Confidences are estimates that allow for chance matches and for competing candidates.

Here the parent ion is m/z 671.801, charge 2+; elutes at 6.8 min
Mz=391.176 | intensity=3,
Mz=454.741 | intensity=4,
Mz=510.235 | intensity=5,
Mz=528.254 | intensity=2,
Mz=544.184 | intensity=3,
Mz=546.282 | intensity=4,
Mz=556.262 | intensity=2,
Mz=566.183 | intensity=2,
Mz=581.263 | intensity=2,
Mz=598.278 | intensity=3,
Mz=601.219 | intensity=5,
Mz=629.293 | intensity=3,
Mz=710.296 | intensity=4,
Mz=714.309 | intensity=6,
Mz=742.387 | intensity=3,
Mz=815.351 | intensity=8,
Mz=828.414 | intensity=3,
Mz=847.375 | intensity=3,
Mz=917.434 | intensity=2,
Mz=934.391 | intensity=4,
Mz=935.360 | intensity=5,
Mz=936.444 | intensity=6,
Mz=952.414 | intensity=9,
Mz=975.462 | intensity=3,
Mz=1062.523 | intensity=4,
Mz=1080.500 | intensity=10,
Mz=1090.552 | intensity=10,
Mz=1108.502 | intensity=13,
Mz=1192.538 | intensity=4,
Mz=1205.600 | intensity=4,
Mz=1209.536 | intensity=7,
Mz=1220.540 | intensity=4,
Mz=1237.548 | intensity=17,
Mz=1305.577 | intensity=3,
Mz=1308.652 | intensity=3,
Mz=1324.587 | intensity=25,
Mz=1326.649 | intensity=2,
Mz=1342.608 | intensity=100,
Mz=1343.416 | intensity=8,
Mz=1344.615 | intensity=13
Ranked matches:
1. FDKHTLGHGDES, probability 99%
Mods: none
Matched intensity: 28%
Protein's organism: Mus musculus
Precursor neutral mass: 1341.587 Da
Residues the ladder does not order: G7-D10
Assigned peaks: {"b4": 528.254, "y11(2+)": 598.278, "y6": 601.219, "b5": 629.293, "y7": 714.309, "b6": 742.387, "y8": 815.351, "y9-H2O": 934.391, "y9": 952.414, "b9-H2O": 975.462, "y10": 1080.500, "b10": 1108.502, "b11-NH3": 1220.540, "b11": 1237.548}

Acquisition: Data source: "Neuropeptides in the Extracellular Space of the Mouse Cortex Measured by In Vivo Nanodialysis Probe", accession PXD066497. Sample: Mus musculus. Neuropeptides in the extracellular space of mouse primary somatosensory cortex were sampled in vivo with a membrane-free silicon nanodialysis probe and analysed by LC-MS (DDA-PASEF discovery, PRM-PASEF targeted). Somatosensory cortex tissue extracts were analysed by DDA to build a spectral library and to compare peptides with local mRNA expression. Sample preparation did not include digestion with a protease. Instrument | timsTOF Pro.